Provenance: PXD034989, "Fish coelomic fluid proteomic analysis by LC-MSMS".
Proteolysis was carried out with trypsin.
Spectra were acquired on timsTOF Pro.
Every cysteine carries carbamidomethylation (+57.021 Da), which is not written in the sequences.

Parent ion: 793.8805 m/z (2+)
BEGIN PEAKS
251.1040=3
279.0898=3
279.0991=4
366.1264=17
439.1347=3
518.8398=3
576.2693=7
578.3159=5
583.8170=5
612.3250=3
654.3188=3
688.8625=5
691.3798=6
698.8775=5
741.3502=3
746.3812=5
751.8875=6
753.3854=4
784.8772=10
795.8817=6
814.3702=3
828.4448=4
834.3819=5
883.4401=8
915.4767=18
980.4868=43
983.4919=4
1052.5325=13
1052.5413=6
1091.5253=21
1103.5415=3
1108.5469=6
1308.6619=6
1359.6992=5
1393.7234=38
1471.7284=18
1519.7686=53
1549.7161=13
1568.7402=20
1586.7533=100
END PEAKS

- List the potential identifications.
  #1 DYSIQPHGLHYEK | 99%

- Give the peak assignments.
  1586.7533 = precursor | 980.4868 = y8 | 1091.5253 = y9-NH3 | 1471.7284 = y12 | 366.1264 = b3 | 784.8772 = precursor-H2O^2+ | 883.4401 = y7 | 576.2693 = y4 | 1108.5469 = y9 | 1308.6619 = y11 | 746.3812 = y6 | 279.0991 = b2 | 251.1040 = a2

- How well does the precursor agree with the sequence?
  Taking 793.8835 as the calculated m/z, the error equals -3.8 ppm.

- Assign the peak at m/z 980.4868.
  The annotation at m/z 980.4868 is y8, which stands for the last 8 residues (PHGLHYEK), charge 1+.

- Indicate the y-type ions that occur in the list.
  y4, y6, y7, y8, y9, y11 and y12.